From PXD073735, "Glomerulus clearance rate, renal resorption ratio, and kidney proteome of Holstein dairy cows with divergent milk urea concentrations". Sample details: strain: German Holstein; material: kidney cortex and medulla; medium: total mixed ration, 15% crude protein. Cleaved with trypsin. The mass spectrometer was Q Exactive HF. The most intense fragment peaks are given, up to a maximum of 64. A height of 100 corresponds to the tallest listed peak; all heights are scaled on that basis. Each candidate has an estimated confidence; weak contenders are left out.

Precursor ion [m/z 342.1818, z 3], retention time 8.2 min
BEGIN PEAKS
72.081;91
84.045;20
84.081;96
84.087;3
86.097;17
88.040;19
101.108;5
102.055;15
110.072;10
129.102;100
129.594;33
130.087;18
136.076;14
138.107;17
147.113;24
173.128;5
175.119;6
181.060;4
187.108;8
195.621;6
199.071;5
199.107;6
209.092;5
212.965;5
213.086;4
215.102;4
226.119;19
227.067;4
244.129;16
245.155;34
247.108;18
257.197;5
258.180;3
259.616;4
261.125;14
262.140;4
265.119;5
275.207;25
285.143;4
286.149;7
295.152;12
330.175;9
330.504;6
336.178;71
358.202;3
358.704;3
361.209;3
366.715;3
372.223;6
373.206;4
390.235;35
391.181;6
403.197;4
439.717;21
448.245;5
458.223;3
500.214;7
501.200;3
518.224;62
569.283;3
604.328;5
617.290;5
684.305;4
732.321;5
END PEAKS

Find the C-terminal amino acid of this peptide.
The residue is lysine (K).

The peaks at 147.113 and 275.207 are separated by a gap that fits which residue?
Observed 128.094, residue mass 128.095, matched to lysine (K).

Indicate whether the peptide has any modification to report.
No, there is none to report.

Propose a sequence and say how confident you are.
EYKDVDKK
How sure: firm

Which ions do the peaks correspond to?
  129.10 y1-18
  84.08 Imm-K-17
  72.08 Imm-V
  336.18 precursor-18(3+)
  518.22 b4-18
  390.24 y3
  245.16 y4(2+)
  129.59 y2-17(2+)
  275.21 y2
  147.11 y1
  439.72 b7(2+)
  84.05 Imm-E-18
  88.04 Imm-D
  130.09 y1-17
  138.11 y2(2+)
  244.13 internal KD
  102.06 a1
  136.08 Imm-Y
  187.11 y3-17(2+)
  372.22 y3-18
  195.62 y3(2+)
  257.20 y2-18
  732.32 b6-18
  448.25 y7(2+)
  617.29 b5-18
  265.12 a2
  604.33 y5
  101.11 Imm-K
  373.21 y3-17
  403.20 b3-18
  215.10 internal DV
  259.62 b4-18(2+)
  458.22 internal KDVD
  366.72 y6(2+)
  258.18 y2-17
  358.20 y6-17(2+)